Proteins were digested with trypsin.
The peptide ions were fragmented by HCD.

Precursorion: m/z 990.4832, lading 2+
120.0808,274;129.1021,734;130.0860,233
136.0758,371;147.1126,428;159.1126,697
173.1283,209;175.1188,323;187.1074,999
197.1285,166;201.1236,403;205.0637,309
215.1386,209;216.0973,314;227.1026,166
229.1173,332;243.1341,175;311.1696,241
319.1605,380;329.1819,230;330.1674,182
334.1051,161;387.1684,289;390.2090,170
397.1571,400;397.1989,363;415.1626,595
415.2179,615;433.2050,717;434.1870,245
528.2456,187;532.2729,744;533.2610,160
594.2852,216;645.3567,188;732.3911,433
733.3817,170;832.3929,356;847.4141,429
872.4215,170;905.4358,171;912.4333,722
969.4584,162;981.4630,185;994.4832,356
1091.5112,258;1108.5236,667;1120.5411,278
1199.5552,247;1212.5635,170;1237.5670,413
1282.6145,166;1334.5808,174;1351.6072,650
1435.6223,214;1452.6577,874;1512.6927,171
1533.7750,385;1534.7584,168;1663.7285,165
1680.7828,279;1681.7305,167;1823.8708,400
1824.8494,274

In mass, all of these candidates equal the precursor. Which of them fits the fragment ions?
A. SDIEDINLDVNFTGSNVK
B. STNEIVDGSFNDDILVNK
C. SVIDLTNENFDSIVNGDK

C (SVIDLTNENFDSIVNGDK).

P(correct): 0.99
Peak assignments: 120.08 [Imm-F] | 129.10 [y1-H2O] | 130.09 [y1-NH3] | 147.11 [y1] | 159.11 [a2] | 173.13 [int SI-CO] | 187.11 [b2] | 197.13 [int LT-H2O] | 201.12 [int SI] | 215.14 [int LT] | 216.10 [int TN] | 229.12 [int ID] | 311.17 [int LTN-H2O] | 319.16 [y3] | 329.18 [int LTN] | 330.17 [int DLT] | 415.22 [b4] | 433.21 [y4] | 532.27 [y5] | 645.36 [y6] | 732.39 [y7] | 847.41 [y8] | 969.46 [b9-NH3] | 994.48 [y9] | 1108.52 [y10] | 1237.57 [y11] | 1334.58 [y12-NH3] | 1351.61 [y12] | 1435.62 [y13-NH3] | 1452.66 [y13] | 1663.73 [y15-NH3] | 1680.78 [y15]